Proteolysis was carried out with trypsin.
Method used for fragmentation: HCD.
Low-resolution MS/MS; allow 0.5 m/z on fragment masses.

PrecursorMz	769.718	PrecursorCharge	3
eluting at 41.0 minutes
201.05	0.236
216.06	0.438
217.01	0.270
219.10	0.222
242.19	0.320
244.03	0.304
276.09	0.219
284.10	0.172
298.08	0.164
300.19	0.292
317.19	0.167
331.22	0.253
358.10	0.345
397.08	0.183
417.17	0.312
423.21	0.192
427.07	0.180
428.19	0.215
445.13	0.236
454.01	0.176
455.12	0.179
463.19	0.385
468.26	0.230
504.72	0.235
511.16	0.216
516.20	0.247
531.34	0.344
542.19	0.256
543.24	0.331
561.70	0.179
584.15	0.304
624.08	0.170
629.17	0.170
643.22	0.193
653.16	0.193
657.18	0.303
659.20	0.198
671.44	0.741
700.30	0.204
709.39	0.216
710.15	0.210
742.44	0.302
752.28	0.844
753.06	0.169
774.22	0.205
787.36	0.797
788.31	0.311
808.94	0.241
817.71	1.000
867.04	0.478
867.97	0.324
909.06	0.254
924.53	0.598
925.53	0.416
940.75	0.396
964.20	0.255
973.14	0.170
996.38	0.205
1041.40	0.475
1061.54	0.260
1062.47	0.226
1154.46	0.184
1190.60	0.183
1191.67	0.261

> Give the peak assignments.
417.17 y3 +LER
516.20 y4 +V
629.17 y5 +I
700.30 y6 +A
787.36 y7 +S
924.53 y8 +H
1061.54 y9 +H
531.34 y9 2+
1190.60 y10 +E
709.39 y12 2+ +NI
774.22 y13 2+ +E
817.71 y14 2+ +S
867.04 y15 2+ +V
940.75 y16 2+ +M[Oxidation]
300.19 b3 +ADI
428.19 b4 +Q
624.08 b11 2+
788.31 y7 M+1
925.53 y8 M+1

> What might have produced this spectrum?
ADIQM[Oxidation]VSENIEHHSAIVLER
Estimated confidence: 99%

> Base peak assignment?
Peak m/z 817.71 -> y14 2+: the last 14 residues (SENIEHHSAIVLER), charge 2+.

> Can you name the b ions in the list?
b3, b4 and b11.